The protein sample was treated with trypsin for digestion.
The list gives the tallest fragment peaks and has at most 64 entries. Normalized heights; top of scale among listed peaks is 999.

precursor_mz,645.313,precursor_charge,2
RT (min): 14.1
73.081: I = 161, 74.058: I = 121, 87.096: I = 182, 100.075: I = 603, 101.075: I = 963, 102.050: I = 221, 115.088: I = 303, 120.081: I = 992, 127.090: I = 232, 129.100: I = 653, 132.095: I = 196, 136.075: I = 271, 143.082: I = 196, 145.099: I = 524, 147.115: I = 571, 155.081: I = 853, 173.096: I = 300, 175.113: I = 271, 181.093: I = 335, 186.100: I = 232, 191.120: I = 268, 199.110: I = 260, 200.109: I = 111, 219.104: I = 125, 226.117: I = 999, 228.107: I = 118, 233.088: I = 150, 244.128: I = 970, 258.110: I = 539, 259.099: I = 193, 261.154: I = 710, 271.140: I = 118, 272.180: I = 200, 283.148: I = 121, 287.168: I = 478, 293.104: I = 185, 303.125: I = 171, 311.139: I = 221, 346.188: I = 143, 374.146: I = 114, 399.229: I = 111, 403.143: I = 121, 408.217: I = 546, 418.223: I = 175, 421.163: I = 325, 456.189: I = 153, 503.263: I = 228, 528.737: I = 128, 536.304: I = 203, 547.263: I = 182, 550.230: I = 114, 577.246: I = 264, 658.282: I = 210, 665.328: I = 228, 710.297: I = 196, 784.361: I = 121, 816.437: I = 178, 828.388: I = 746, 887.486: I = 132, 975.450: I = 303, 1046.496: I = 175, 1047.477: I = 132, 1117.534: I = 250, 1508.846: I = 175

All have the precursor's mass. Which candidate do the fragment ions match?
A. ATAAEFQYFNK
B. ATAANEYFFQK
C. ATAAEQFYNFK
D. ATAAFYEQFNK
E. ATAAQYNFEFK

ATAAFYEQFNK, labeled D.

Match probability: 99%
Fragment assignments: y1 = 147.12; y2 = 261.15; y3 = 408.22; y4 = 536.30; y5 = 665.33; y6 = 828.39; y7 = 975.45; y8 = 1046.50; y9 = 1117.53; b2 = 173.10; b3 = 244.13; y1-H2O = 129.10; b2-H2O = 155.08; b3-H2O = 226.12; a2 = 145.10; internal AA-CO = 115.09; internal AA = 143.08; internal EQ = 258.11; internal FY-CO = 283.15; internal FY = 311.14; imm. T = 74.06; imm. F = 120.08; imm. Y = 136.08